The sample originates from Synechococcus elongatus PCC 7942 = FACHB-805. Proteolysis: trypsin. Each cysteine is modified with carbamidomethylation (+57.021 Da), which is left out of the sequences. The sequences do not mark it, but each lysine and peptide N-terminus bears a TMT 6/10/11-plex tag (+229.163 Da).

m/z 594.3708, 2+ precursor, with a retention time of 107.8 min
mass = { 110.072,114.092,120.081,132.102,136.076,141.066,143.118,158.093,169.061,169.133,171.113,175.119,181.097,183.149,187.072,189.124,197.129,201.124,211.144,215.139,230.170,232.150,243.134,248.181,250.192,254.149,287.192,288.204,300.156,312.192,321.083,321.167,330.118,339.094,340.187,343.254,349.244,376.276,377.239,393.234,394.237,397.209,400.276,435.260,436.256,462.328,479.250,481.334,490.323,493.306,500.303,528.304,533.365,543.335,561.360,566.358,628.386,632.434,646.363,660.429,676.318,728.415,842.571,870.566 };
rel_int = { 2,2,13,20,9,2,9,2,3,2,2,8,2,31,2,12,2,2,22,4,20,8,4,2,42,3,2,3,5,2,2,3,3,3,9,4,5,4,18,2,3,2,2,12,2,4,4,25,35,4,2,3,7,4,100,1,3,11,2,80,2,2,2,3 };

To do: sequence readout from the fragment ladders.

The precursor has m/z 594.3708 and charge 2+, which gives a neutral mass of 1186.727 Da.

We read the y series from the C-terminus, starting from water plus a proton (19.018):
y1 132.102: +113.084 = L/I
y2 189.124: +57.022 = G
y ion 528.304: +339.180 = a gap of unknown composition
From the last y ion to the intact peptide (MH+): 659.43 = a gap of unknown composition

b ladder as read from the N-terminus, with a proton (1.007) as the base:
b1 377.239: +376.232 = F with the terminal +229.16
b2 490.323: +113.084 = L/I
b3 561.360: +71.037 = A
b4 660.429: +99.069 = V
b6 870.566: +210.137 = a gap that fits L/I + P (order open)
From: last b ion; to: whole peptide (MH+ - H2O); difference: 299.16 = a gap that fits L/I + W (order open)

Between the cleavages of b 870.566 and y 189.124, by the precursor mass: 129.05 = E

Reading, N- to C-terminus: FLAV(210.137 Da)EGL (unresolved stretches are given as masses). Leu and Ile weigh the same, so both are written L.

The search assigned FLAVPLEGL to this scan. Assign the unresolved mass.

- PL: calculated 210.137, observed 210.137
Its calculated mass is 1186.716 Da, and the precursor gives 1186.727.

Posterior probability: 90%
Ion assignments: y1-18 114.09 | F immonium 120.08 | y1 132.10 | int. EG-18 169.06 | int. VP-28 169.13 | y2-18 171.11 | int. PL-28 183.15 | int. EG 187.07 | y2 189.12 | int. VP 197.13 | int. PL 211.14 | int. LE-28 215.14 | intact tag 230.17 | int. LE 243.13 | y3-18 300.16 | int. PLE 340.19 | a1 349.24 | b1 377.24 | int. PLEG 397.21 | a2 462.33 | b2 490.32 | y5 528.30 | a3 533.37 | b3 561.36 | a4 632.43 | b4 660.43 | a6 842.57 | b6 870.57